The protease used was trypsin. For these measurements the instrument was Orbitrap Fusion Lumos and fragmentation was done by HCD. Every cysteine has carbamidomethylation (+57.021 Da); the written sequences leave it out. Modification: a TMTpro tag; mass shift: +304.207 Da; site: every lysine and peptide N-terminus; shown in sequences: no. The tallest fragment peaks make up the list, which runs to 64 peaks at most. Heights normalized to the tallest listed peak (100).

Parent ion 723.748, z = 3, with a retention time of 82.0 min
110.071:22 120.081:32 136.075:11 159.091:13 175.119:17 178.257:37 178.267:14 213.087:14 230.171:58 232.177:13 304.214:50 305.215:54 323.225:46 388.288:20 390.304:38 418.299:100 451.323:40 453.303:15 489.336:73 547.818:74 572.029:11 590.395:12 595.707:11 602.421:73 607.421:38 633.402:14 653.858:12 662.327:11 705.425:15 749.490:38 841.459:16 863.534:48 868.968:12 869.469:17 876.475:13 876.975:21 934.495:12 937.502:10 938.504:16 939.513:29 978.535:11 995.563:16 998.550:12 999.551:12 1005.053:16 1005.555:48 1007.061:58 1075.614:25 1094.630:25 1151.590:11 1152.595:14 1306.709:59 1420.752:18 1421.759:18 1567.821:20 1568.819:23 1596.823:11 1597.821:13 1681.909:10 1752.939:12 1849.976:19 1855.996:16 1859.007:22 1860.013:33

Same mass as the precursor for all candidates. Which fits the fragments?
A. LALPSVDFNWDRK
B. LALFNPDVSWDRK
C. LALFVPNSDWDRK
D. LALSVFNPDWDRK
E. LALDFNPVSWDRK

B = LALFNPDVSWDRK. Ion types: b and y; matched: 8 for A, 17 for B, 10 for C, 8 for D and 12 for E.

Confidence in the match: near certain, 99%
Matched peaks: immonium F 120.081; immonium W 159.091; internal-PD 213.087; y2^2 304.214; cleaved tag 305.215; a1 390.304; b1 418.299; y1 451.323; b2 489.336; y6^2 547.818; y2-17 590.395; b3 602.421; y2 607.421; y8^2 653.858; y3-17 705.425; b4 749.490; b5 863.534; y12^2 876.475; y12^2 iso1 876.975; y5-17 978.535; y5 995.563; b7 1075.614; y6 1094.630; y8 1306.709; y9 1420.752; y9 iso1 1421.759; y10 1567.821; y10 iso1 1568.819